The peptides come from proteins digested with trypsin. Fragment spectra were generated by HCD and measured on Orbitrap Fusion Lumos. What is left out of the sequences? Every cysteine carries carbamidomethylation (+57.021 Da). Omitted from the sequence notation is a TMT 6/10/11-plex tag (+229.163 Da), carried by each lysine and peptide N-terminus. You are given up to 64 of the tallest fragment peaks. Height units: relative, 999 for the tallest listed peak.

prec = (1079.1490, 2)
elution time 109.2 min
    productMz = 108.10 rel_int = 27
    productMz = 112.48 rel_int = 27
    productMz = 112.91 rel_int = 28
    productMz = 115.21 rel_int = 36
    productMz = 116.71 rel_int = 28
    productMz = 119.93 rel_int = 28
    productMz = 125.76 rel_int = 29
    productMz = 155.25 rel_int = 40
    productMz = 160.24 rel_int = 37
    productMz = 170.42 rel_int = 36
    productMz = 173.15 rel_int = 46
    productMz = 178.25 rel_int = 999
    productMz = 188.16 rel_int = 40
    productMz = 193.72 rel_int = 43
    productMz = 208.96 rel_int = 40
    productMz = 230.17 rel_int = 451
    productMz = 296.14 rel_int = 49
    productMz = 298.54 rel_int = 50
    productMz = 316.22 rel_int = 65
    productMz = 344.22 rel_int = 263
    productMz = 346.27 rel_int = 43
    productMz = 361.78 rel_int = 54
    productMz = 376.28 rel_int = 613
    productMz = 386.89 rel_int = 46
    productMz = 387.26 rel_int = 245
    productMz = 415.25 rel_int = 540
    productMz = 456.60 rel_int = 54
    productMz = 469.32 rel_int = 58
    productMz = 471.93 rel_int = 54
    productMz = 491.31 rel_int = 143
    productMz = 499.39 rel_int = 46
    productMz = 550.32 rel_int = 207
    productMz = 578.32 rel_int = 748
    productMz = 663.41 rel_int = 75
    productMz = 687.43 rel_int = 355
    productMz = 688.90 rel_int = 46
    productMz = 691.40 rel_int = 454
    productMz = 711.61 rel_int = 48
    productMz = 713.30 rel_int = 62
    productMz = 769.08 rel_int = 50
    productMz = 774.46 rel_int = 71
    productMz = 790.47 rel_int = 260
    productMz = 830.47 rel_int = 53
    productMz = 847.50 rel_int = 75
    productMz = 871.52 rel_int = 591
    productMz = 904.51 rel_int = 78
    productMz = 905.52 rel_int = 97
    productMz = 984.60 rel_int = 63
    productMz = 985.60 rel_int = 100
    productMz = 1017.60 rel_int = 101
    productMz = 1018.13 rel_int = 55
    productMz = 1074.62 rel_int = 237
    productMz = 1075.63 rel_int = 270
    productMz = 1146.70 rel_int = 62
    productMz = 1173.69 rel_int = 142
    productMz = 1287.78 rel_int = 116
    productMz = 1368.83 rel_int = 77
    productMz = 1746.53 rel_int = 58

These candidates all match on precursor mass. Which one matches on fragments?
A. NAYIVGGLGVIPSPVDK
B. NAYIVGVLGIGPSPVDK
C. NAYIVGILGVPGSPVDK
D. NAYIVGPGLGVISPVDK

The answer is A. Matching b and y ions: 16 for A, 11 for B, 10 for C and 10 for D.

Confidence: firm, 99%
Identified fragments: 578.32 -> b_3, 376.28 -> y_1, 871.52 -> y_6, 415.25 -> b_2, 691.40 -> b_4, 230.17 -> whole tag, 687.43 -> y_4, 1075.63 -> b_9+i, 344.22 -> b_1, 790.47 -> b_5, 387.26 -> a_2, 1074.62 -> b_9, 550.32 -> a_3, 491.31 -> y_2, 1173.69 -> b_10, 1017.60 -> b_8, 904.51 -> b_7, 847.50 -> b_6, 663.41 -> a_4, 774.46 -> y_5, 316.22 -> a_1, 984.60 -> y_7, 830.47 -> b_6-NH3